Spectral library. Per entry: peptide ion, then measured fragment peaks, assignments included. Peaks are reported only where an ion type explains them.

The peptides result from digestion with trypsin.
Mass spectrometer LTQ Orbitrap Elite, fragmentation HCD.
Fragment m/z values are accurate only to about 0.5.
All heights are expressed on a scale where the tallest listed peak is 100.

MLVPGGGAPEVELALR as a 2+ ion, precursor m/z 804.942
(175.08 4) <y1> / (217.15 26) <a2> / (245.16 51) <b2> / (271.13 4) <y2-NH3> / (344.16 6) <b3> / (624.35 8) <y13-H2O²⁺> / (633.58 100) <y13²⁺> / (683.11 13) <y14²⁺>
(926.62 60) <y8> / (927.57 31) <y8 13C> / (997.62 7) <y9> / (998.56 4) <y9 13C> / (1054.63 8) <y10> / (1111.63 5) <y11> / (1168.72 18) <y12> / (1169.67 11) <y12 13C>
(1265.79 52) <y13> / (1266.74 34) <y13 13C>
Confidence: very strong

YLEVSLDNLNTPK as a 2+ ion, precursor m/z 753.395
(129.12 12) <y1-H2O> / (147.07 16) <y1> / (244.19 35) <y2> / (249.14 100) <a2> / (277.14 76) <b2> / (406.26 29) <b3> / (459.25 14) <y4> / (477.33 12) <a4>
(686.41 10) <y6> / (801.39 26) <y7> / (914.54 19) <y8> / (1001.57 75) <y9> / (1002.62 27) <y9 13C> / (1100.59 33) <y10> / (1101.71 16) <y10 13C> / (1211.65 11) <y11-H2O>
(1212.69 9) <y11-H2O 13C> / (1229.70 44) <y11> / (1230.78 18) <y11 13C>
Confidence: very strong